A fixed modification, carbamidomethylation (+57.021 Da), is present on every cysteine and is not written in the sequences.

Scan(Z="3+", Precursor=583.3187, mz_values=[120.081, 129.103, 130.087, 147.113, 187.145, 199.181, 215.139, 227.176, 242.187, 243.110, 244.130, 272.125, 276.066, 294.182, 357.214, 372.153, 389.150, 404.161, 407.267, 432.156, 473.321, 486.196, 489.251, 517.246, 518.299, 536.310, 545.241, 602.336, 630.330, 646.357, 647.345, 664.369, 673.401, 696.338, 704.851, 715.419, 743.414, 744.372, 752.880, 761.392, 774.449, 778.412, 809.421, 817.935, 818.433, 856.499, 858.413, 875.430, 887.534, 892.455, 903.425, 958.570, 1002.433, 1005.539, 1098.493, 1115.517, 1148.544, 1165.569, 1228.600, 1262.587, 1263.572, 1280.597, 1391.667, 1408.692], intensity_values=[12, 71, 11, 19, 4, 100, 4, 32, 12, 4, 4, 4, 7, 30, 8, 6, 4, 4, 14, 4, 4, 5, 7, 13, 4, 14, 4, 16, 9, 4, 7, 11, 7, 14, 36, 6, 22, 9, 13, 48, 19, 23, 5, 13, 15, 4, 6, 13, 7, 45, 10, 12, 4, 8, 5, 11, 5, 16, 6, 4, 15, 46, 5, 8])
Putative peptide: IIIKDCINNQELFK, probability 0.99
Modifications: only the fixed ones
Theoretical neutral mass: 1746.9338 Da
Precursor mass error: +0.2 ppm
Share of listed intensity explained: 83%
Cleavages seen: 13 of 13
Precursor neutral mass: 1746.934 Da
Residues the ladder does not order: none
Ion assignments: y1 147.11; y2 294.18; y3 407.27; y4 536.31; y5 664.37; y6 778.41; y7 892.46; y8 1005.54; y9 1165.57; y10 1280.60; y11 1408.69; y11^2 704.85; y12^2 761.39; y13^2 817.94; b2 227.18; b6 743.41; b7 856.50; y1-18 129.10; y1-17 130.09; y4-18 518.30; y5-18 646.36; y5-17 647.35; y7-17 875.43; y9-17 1148.54; y10-18 1262.59; y10-17 1263.57; y11-17 1391.67; y11-17^2 696.34; y12-17^2 752.88; y13-17^2 809.42; a2 199.18; a6 715.42; internal-IK 242.19; internal-NQ 243.11; internal-KD 244.13; internal-DC 276.07; internal-IKD 357.21; internal-NQE 372.15; internal-DCI 389.15; internal-KDC 404.16; internal-NNQE 486.20; internal-IKDC 517.25; F immonium 120.08; y13^2 iso1 818.43

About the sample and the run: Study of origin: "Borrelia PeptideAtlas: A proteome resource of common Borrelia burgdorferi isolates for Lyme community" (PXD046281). Origin (species): Borreliella burgdorferi. Sample conditions: run type: fraction series; strain: B31-5A4; extract: total proteome, high pH reversed-phase fractionation; fraction: fraction 7.